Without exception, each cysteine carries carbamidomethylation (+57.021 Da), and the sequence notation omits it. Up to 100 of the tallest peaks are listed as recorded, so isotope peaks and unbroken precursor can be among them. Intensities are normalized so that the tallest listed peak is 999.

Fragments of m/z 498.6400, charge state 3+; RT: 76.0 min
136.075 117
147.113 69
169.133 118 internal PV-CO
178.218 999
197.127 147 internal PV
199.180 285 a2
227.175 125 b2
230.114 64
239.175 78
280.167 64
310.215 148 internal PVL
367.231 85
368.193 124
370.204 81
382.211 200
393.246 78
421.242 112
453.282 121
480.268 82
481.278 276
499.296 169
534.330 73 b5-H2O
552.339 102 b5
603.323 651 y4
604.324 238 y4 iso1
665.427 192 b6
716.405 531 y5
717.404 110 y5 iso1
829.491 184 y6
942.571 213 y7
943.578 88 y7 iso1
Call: LLEPVLLLGK(gg)ER
Conf.: very likely
Chemical formula: C68H120N18O19
Mass error: +0.3 ppm
Bond coverage: 5 of 11
Source protein: Small ribosomal subunit protein uS9 (RPS16, P62249)
Residues: 51-62
Species: Homo sapiens
Measured neutral mass: 1492.898 Da

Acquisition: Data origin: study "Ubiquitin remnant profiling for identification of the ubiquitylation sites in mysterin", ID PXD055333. The sample is from Homo sapiens. Sample conditions: strain: HEK293T; material: cells; genotype: mysterin RING finger and ATPase mutant (H4014N/K2426A/K2775A) overexpression; extract: K-ε-GG ubiquitin remnant peptide enrichment. For digestion, trypsin was used. Setup: Orbitrap Fusion Lumos, HCD.